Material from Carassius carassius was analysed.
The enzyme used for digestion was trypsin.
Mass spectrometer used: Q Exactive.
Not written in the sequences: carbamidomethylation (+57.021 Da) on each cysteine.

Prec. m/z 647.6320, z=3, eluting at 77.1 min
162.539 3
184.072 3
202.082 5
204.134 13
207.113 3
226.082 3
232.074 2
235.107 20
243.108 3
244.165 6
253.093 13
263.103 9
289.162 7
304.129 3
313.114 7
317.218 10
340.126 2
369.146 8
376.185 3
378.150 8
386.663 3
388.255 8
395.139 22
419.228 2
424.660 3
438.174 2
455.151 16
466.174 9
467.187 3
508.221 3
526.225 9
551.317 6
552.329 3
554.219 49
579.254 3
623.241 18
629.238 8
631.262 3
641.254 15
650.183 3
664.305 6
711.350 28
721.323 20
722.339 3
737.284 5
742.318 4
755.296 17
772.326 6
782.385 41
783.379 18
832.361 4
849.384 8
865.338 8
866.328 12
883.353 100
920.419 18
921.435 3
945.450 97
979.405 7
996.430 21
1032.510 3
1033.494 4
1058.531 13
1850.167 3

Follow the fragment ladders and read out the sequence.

The precursor is at m/z 647.6320, its charge is 3+, and its neutral mass is 1939.874 Da.

The y-ion series, read from the C-terminus, with a start of 19.018 (water plus a proton):
y2 204.134: +185.116 = a mass that would fit G + K
y3 317.218: +113.084 = L/I
y4 388.255: +71.037 = A
y5 551.317: +163.062 = Y
y6 711.350: +160.033 = C(+57.02)
y7 782.385: +71.035 = A
y8 945.450: +163.065 = Y
y9 1058.531: +113.081 = L/I
Taking the last y ion from MH+ leaves 882.35 = an unassigned stretch

b fragments, read from the N-terminus, starting with one proton (1.007):
b2 253.093: +252.086 = a mass that would fit D + H
b3 340.126: +87.033 = S
b4 455.151: +115.025 = D
b5 554.219: +99.068 = V
b6 641.254: +87.035 = S
b7 755.296: +114.042 = N
b8 883.353: +128.057 = Q
b9 996.430: +113.077 = L/I

Together the steps give (252.086 Da)SDVSNQLYACYAL(185.116 Da), with each open stretch written as its mass. Leu and Ile weigh the same, so both are written L.

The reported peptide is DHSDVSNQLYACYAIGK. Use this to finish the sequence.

252.086: DH, 252.086 by calculation
185.116: GK, 185.116 by calculation
The whole peptide comes to 1939.873 Da, against 1939.874 measured.

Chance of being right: 0.99
Fragment annotation: {"184.072": "int(SN-H2O)", "202.082": "int(SN)", "204.134": "y2", "207.113": "int(YA-CO)", "232.074": "int(AC)", "235.107": "int(YA)", "243.108": "int(NQ)", "253.093": "b2", "317.218": "y3", "340.126": "b3", "369.146": "b7-H2O++", "378.150": "b7++", "388.255": "y4", "395.139": "int(YAC)", "455.151": "b4", "466.174": "int(ACYA)", "508.221": "int(LYAC)", "526.225": "a5", "551.317": "y5", "554.219": "b5", "623.241": "b6-H2O", "641.254": "b6", "711.350": "y6", "737.284": "b7-H2O", "755.296": "b7", "782.385": "y7", "865.338": "b8-H2O", "866.328": "b8-NH3", "883.353": "b8", "945.450": "y8", "979.405": "b9-NH3", "996.430": "b9", "1058.531": "y9"}